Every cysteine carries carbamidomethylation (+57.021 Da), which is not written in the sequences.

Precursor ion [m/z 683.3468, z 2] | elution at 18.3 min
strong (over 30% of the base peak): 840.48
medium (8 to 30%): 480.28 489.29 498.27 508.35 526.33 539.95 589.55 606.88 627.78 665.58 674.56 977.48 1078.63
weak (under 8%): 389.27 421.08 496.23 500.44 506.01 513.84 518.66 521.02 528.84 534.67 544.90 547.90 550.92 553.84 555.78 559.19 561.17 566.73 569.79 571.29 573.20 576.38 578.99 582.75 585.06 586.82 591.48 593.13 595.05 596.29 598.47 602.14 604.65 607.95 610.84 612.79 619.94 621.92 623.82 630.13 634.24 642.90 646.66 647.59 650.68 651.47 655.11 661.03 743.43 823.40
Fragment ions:
571.29  y5+
743.43  y7+ +AT
840.48  y8+ +P
977.48  y9+ +H
489.29  y9++
1078.63  y10+ +T
539.95  y10++
589.55  y11++ +V
389.27  b4+
526.33  b5+ +H
480.28  y9-H2O++
508.35  b5-H2O+
498.27  a5+
674.56  precursor-H2O++
Rank 1: STVTHPATTTHGR
How sure: high
Modifications: none; Theoretical neutral mass: 1364.6797 Da; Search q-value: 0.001; Stretches of unproven order: S1-T2, A7-T8, T9-R13

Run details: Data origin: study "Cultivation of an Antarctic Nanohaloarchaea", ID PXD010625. Sample conditions: run type: fraction series; organism: Candidatus Nanohaloarchaeum antarcticus with Halorubrum lacusprofundi (enrichment co-culture); material: cells (whole cell protein extract); extract: SDS-PAGE gel slice, in-gel trypsin digest; fraction: gel slice below 52 kDa. Enzymatic digestion was performed using trypsin. Spectra from Orbitrap Fusion Lumos. The fragment scans are low resolution (about ±0.5 m/z).